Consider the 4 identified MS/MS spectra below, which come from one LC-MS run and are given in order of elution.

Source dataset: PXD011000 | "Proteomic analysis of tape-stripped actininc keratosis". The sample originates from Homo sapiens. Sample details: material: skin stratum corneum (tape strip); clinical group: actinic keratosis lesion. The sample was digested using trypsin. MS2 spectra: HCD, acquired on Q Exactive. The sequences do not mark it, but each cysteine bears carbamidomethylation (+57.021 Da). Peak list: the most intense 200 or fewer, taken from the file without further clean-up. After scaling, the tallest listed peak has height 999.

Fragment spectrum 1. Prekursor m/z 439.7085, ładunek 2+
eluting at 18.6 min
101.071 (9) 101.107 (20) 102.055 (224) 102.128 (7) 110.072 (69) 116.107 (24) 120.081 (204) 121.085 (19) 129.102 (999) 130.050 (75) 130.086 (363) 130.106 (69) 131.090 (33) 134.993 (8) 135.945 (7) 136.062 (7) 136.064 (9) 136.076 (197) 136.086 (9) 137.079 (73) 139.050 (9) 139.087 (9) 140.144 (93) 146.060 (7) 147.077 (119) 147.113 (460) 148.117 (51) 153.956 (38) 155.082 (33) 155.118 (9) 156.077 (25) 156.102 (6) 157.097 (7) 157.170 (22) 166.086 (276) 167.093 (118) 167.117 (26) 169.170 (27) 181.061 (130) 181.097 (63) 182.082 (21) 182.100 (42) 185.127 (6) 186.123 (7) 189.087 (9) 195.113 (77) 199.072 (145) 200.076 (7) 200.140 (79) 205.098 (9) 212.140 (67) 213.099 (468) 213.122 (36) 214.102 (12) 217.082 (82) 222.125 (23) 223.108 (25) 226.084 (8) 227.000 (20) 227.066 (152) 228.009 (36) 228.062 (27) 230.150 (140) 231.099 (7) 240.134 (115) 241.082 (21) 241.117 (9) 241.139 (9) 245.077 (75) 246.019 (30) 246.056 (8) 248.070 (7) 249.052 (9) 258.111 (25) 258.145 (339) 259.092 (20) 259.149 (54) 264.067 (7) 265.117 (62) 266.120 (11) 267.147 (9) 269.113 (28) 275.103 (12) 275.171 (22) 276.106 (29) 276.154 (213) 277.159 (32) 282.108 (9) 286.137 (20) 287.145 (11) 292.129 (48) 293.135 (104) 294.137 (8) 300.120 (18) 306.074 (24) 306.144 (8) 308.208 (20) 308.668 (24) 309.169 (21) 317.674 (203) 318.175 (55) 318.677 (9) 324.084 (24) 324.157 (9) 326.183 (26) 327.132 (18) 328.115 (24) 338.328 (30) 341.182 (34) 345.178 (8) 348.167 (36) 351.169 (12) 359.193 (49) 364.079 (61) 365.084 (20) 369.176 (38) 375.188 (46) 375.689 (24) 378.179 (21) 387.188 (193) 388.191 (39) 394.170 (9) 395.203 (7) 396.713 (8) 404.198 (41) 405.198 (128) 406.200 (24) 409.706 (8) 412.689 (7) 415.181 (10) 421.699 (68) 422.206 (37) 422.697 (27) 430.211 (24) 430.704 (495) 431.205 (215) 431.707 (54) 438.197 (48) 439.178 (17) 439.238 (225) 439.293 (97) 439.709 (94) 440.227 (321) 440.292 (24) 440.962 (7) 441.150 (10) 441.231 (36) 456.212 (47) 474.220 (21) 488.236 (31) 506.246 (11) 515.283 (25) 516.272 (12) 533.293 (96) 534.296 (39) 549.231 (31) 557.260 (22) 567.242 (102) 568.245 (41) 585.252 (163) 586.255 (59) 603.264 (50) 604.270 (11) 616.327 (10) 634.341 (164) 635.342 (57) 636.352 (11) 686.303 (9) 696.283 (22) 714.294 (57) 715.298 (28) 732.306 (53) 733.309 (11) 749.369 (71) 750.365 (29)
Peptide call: EDTKEEK, almost certain
Assignments: 101.107 (immonium K), 102.055 (a1), 129.102 (y1-H2O), 130.086 (y1-NH3), 130.106 (y1-H2O isotope), 131.090 (y1-NH3 isotope), 147.113 (y1), 148.117 (y1 isotope), 212.140 (internal-TK-H2O), 217.082 (a2), 227.066 (b2-H2O), 230.150 (internal-TK), 231.099 (internal-EE-CO), 241.082 (internal-EE-H2O), 245.077 (b2), 258.145 (y2-H2O), 259.092 (internal-EE), 259.149 (y2-H2O isotope), 267.147 (y4++), 276.154 (y2), 277.159 (y2 isotope), 308.668 (y5-H2O++), 317.674 (y5++), 318.175 (y5++ isotope), 318.677 (y5++ 2nd isotope), 328.115 (b3-H2O), 341.182 (internal-TKE-H2O), 345.178 (internal-DTK), 359.193 (internal-TKE), 375.188 (y6++), 375.689 (y6++ isotope), 387.188 (y3-H2O), 388.191 (y3-H2O isotope), 405.198 (y3), 406.200 (y3 isotope), 430.704 (precursor-H2O++), 431.205 (precursor-H2O++ isotope), 431.707 (precursor-H2O++ 2nd isotope), 439.709 (precursor++), 456.212 (b4-H2O), 474.220 (b4), 488.236 (internal-TKEE), 515.283 (y4-H2O), 516.272 (y4-NH3), 533.293 (y4), 534.296 (y4 isotope), 585.252 (b5-H2O), 586.255 (b5-H2O isotope), 603.264 (b5), 604.270 (b5 isotope), 616.327 (y5-H2O), 634.341 (y5), 635.342 (y5 isotope), 636.352 (y5 2nd isotope), 714.294 (b6-H2O), 715.298 (b6-H2O isotope), 732.306 (b6), 733.309 (b6 isotope), 749.369 (y6)

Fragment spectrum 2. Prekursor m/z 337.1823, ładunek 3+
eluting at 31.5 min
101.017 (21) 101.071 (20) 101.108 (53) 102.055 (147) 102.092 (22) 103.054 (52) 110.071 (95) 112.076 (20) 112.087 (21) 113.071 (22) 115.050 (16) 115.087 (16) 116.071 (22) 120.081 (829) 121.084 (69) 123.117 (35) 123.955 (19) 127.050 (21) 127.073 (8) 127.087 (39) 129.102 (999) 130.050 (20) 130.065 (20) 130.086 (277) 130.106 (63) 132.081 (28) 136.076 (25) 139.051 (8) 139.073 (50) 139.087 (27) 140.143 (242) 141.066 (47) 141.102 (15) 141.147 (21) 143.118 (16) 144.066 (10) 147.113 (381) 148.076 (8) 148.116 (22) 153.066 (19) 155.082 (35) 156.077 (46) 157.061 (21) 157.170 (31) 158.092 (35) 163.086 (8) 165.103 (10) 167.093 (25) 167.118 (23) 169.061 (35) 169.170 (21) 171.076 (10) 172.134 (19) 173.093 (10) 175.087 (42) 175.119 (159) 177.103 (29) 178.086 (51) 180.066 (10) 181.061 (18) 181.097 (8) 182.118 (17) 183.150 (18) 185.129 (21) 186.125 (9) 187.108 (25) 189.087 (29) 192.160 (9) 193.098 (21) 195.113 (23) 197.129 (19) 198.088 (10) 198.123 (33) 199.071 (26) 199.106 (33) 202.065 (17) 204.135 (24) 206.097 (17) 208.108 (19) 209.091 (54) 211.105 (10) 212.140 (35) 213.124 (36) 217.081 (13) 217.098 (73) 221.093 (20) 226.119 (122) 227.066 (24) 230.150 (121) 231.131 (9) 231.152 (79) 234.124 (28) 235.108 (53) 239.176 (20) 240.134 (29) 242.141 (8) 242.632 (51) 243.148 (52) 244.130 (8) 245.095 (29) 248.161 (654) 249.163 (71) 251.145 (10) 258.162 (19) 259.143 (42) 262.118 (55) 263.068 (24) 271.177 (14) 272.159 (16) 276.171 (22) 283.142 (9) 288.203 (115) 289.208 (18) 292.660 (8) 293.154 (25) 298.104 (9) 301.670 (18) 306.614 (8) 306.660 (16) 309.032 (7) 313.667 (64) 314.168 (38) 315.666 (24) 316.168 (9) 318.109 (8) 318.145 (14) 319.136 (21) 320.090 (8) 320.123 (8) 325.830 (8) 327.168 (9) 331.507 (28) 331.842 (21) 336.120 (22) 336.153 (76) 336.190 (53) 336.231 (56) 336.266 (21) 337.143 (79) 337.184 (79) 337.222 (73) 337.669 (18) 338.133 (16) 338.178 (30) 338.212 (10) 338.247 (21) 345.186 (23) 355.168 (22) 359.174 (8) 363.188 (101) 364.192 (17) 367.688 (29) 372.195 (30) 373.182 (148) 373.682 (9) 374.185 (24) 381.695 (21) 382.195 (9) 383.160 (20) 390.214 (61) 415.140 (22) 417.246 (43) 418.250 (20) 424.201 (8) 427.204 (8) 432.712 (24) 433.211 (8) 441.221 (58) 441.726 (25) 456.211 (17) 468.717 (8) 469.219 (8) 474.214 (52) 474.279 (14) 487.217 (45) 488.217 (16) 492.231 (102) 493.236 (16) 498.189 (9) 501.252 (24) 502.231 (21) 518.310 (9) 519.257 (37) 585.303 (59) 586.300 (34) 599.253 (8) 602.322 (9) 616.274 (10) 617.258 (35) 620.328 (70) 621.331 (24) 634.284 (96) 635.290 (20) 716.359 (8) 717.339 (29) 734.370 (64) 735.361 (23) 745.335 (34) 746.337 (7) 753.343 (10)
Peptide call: KFNKEDTK, almost certain
Assignments: 101.108 (a1), 102.055 (immonium E), 116.071 (y2-NH3++), 120.081 (immonium F), 121.084 (immonium F isotope), 129.102 (y1-H2O), 130.086 (y1-NH3), 147.113 (y1), 148.116 (y1 isotope), 173.093 (y3-H2O++), 189.087 (internal-DT-CO), 199.071 (internal-DT-H2O), 217.081 (internal-DT), 230.150 (y2-H2O), 231.131 (y2-NH3), 234.124 (internal-FN-CO), 248.161 (y2), 249.163 (y2 isotope), 251.145 (b4-NH3++), 258.162 (b2-H2O), 259.143 (b2-NH3), 262.118 (internal-FN), 276.171 (b2), 315.666 (b5-NH3++), 316.168 (b5-NH3++ isotope), 331.507 (precursor-NH3+++), 331.842 (precursor-NH3+++ isotope), 337.184 (precursor+++), 359.174 (y6-NH3++), 363.188 (y3), 364.192 (y3 isotope), 367.688 (y6++), 381.695 (b6++), 382.195 (b6++ isotope), 390.214 (b3), 432.712 (y7-NH3++), 433.211 (y7-NH3++ isotope), 441.221 (y7++), 441.726 (y7++ isotope), 487.217 (internal-NKED), 488.217 (internal-NKED isotope), 492.231 (y4), 493.236 (y4 isotope), 518.310 (b4), 519.257 (internal-FNKE), 620.328 (y5), 621.331 (y5 isotope), 716.359 (y6-H2O), 717.339 (y6-NH3), 734.370 (y6)

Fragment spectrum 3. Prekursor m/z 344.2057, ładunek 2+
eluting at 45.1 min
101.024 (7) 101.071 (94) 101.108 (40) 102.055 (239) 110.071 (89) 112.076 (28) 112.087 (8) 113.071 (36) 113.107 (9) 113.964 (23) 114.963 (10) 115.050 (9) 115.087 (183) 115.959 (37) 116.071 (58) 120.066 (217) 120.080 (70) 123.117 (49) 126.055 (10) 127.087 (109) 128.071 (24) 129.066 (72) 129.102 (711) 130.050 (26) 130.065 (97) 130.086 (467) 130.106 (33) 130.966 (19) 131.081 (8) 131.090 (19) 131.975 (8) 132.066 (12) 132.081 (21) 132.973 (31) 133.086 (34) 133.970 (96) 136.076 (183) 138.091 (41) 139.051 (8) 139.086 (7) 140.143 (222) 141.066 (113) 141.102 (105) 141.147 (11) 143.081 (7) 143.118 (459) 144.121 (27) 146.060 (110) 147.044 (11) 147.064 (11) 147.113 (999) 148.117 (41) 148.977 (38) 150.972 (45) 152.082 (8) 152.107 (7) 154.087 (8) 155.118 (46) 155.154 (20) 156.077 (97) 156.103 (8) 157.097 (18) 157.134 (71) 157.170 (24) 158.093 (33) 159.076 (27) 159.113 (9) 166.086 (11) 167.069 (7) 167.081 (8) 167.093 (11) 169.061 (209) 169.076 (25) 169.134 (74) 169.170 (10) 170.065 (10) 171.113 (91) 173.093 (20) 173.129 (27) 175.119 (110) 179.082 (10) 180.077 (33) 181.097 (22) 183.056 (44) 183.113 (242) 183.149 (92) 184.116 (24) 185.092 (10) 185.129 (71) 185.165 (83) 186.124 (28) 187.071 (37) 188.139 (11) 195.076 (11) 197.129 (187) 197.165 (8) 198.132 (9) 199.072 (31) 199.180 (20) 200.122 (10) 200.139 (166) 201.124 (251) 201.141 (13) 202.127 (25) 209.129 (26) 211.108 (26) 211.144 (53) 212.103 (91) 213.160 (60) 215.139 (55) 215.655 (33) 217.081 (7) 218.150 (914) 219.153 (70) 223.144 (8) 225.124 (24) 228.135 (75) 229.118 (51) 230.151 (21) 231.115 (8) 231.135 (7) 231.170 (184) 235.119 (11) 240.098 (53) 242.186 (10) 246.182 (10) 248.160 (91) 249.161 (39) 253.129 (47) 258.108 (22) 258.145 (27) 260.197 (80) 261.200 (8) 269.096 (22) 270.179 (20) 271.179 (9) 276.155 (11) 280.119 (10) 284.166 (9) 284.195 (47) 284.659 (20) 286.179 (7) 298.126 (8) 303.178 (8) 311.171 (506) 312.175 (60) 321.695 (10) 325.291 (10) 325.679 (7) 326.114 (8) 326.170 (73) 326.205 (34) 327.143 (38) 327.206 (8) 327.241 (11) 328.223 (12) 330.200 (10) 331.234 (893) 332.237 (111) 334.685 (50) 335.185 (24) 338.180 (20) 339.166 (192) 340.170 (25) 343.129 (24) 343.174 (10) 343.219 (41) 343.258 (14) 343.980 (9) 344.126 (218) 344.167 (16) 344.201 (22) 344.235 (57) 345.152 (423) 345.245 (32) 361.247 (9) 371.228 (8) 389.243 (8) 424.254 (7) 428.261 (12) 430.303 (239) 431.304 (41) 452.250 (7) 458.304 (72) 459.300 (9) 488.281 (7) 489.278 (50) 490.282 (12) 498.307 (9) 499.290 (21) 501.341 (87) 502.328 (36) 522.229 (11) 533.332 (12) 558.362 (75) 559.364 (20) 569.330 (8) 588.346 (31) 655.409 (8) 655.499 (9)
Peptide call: EGAVLAK, almost certain
Assignments: 101.071 (internal-GA-CO), 101.108 (immonium K), 102.055 (a1), 129.066 (internal-GA), 129.102 (y1-H2O), 130.086 (y1-NH3), 143.118 (internal-AV-CO), 144.121 (internal-AV-CO isotope), 147.113 (y1), 148.117 (y1 isotope), 157.134 (internal-LA-CO), 159.076 (a2), 169.061 (b2-H2O), 171.113 (internal-AV), 185.129 (internal-LA), 185.165 (internal-VL-CO), 187.071 (b2), 200.139 (y2-H2O), 201.124 (y2-NH3), 201.141 (y2-H2O isotope), 202.127 (y2-NH3 isotope), 213.160 (internal-VL), 215.655 (y4++), 218.150 (y2), 219.153 (y2 isotope), 228.135 (internal-GAV), 240.098 (b3-H2O), 258.108 (b3), 284.195 (internal-AVL), 331.234 (y3), 332.237 (y3 isotope), 339.166 (b4-H2O), 340.170 (b4-H2O isotope), 430.303 (y4), 431.304 (y4 isotope), 452.250 (b5-H2O), 501.341 (y5), 558.362 (y6), 559.364 (y6 isotope)

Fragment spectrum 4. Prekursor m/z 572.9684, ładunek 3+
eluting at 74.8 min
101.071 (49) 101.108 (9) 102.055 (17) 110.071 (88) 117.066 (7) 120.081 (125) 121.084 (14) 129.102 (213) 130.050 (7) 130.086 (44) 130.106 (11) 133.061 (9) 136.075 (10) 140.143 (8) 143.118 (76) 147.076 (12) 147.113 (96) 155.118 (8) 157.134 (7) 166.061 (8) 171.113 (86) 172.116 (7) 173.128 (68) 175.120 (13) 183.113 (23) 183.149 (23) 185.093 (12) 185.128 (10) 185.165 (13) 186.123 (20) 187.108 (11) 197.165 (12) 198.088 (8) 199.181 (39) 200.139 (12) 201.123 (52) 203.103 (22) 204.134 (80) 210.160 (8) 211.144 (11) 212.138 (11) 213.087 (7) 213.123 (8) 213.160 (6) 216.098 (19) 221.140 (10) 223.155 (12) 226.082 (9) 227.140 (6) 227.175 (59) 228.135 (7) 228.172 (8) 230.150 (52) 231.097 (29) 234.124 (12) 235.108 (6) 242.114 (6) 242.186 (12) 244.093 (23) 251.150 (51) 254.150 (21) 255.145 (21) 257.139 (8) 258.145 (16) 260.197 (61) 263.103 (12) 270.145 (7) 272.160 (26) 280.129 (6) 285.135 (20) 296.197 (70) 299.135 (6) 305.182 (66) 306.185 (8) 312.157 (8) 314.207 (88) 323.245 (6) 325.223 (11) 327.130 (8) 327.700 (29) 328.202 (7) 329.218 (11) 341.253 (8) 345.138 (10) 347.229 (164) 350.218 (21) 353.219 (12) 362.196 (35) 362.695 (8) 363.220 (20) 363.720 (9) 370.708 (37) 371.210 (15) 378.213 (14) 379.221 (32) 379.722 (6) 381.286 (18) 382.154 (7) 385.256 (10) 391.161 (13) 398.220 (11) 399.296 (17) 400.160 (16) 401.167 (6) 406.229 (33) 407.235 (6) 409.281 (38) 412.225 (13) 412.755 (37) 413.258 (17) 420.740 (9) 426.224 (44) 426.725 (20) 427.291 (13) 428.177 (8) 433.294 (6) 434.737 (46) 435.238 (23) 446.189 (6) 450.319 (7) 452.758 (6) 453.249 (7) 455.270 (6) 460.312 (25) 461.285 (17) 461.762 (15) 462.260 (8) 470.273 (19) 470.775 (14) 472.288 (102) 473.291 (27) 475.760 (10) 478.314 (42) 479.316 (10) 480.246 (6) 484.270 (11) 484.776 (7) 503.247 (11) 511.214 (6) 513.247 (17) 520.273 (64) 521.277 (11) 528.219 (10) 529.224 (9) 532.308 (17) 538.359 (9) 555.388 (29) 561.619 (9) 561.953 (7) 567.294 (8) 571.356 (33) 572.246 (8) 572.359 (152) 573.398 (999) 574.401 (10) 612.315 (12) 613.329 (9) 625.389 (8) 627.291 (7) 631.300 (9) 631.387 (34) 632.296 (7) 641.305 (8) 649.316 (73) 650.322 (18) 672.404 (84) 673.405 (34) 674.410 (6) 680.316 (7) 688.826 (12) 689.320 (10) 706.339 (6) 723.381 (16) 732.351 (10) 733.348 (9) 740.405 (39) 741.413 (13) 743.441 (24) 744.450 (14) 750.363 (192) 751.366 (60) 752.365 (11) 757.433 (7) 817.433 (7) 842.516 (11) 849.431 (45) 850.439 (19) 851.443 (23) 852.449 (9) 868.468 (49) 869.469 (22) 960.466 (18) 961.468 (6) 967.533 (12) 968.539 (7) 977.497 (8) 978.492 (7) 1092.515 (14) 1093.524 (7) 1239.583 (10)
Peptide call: KVLHFDQVTENTTGK, almost certain
Assignments: 101.071 (immonium Q), 101.108 (a1), 102.055 (immonium E), 110.071 (immonium H), 120.081 (immonium F), 121.084 (immonium F isotope), 129.102 (y1-H2O), 130.086 (y1-NH3), 130.106 (y1-H2O isotope), 147.113 (y1), 186.123 (y2-H2O), 187.108 (y2-NH3), 204.134 (y2), 210.160 (b2-H2O), 211.144 (b2-NH3), 228.172 (b2), 305.182 (y3), 306.185 (y3 isotope), 323.245 (b3-H2O), 327.130 (internal-TEN-H2O), 341.253 (b3), 345.138 (internal-TEN), 350.218 (internal-VLH), 362.196 (b6-NH3++), 362.695 (b6-NH3++ isotope), 370.708 (b6++), 371.210 (b6++ isotope), 391.161 (internal-FDQ), 398.220 (internal-LHF), 400.160 (internal-HFD), 401.167 (internal-HFD isotope), 406.229 (y4), 407.235 (y4 isotope), 426.224 (b7-NH3++), 426.725 (b7-NH3++ isotope), 434.737 (b7++), 435.238 (b7++ isotope), 446.189 (internal-TENT), 450.319 (a4), 461.285 (b4-NH3), 475.760 (b8-NH3++), 478.314 (b4), 479.316 (b4 isotope), 480.246 (y9-H2O++), 484.270 (b8++), 484.776 (b8++ isotope), 503.247 (y5-NH3), 513.247 (internal-LHFD), 520.273 (y5), 521.277 (y5 isotope), 528.219 (internal-HFDQ), 567.294 (precursor-NH3+++), 631.300 (y6-H2O), 649.316 (y6), 650.322 (y6 isotope), 680.316 (y12-NH3++), 688.826 (y12++), 723.381 (b6-NH3), 732.351 (y7-H2O), 740.405 (b6), 741.413 (b6 isotope), 750.363 (y7), 751.366 (y7 isotope), 752.365 (y7 2nd isotope), 849.431 (y8), 850.439 (y8 isotope), 851.443 (b7-NH3), 852.449 (b7-NH3 isotope), 868.468 (b7), 869.469 (b7 isotope), 960.466 (y9-NH3), 961.468 (y9-NH3 isotope), 967.533 (b8), 968.539 (b8 isotope), 977.497 (y9), 978.492 (y9 isotope), 1092.515 (y10), 1093.524 (y10 isotope), 1239.583 (y11)